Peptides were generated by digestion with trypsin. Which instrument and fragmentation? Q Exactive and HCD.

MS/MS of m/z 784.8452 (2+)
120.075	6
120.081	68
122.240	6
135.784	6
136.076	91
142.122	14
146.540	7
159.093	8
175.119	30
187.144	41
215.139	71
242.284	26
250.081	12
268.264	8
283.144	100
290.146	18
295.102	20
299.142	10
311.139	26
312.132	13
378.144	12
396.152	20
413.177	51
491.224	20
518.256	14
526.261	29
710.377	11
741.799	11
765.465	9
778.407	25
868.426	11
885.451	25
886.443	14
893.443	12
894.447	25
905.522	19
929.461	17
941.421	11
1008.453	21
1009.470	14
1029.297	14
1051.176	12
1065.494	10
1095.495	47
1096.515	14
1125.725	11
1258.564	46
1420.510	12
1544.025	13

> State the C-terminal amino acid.
Residue: arginine (R).

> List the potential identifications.
FYYSDDFLVEDR (confidence 0.99)

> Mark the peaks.
a2 283.144, immonium Y 136.076, immonium F 120.081, y9 1095.495, y10 1258.564, y1 175.119, b2 311.139, y6 778.407, y2 290.146, y4 518.256, y7 893.443

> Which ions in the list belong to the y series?
y1, y2, y4, y6, y7, y9 and y10.